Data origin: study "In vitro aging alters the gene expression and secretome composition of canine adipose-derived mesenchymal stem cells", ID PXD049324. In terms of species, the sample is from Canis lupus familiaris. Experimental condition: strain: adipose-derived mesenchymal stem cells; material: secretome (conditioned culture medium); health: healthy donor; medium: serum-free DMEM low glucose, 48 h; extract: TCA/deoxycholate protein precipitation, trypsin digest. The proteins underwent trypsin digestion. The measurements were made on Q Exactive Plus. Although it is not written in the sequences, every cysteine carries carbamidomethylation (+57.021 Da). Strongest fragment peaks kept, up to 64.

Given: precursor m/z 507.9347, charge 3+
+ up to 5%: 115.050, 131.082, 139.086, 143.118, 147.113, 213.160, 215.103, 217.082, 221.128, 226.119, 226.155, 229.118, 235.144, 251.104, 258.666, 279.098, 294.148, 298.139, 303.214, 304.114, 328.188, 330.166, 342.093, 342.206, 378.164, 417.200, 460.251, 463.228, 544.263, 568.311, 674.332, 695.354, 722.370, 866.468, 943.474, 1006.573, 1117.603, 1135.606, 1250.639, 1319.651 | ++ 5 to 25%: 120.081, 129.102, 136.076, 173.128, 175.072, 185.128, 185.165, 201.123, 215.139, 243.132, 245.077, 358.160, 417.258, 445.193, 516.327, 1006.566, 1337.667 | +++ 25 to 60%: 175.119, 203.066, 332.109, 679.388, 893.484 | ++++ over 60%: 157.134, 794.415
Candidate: ALSDELVDYVNKR
Certainty: confident
Modified residues: none
Chemical formula: C66H108N18O23
Order taken from the database: A1-L2
Matched peaks: 136.076 imm(Y), 157.134 a2, 173.128 int LS-CO, 175.072 int SD-CO, 175.119 y1, 185.128 b2, 185.165 int LV-CO, 201.123 int LS, 203.066 int SD, 213.160 int LV, 215.103 int VD, 215.139 int EL-CO, 217.082 int DE-CO, 243.132 int EL, 245.077 int DE, 251.104 int DY-CO, 258.666 y4++, 279.098 int DY, 303.214 y2, 328.188 int LVD, 332.109 int SDE, 358.160 int DEL, 378.164 int VDY, 417.258 y3, 445.193 int LSDE, 516.327 y4, 568.311 y9++, 679.388 y5, 794.415 y6, 893.484 y7, 1006.566 y8, 1117.603 y9-H2O, 1135.606 y9, 1250.639 y10, 1319.651 y11-H2O, 1337.667 y11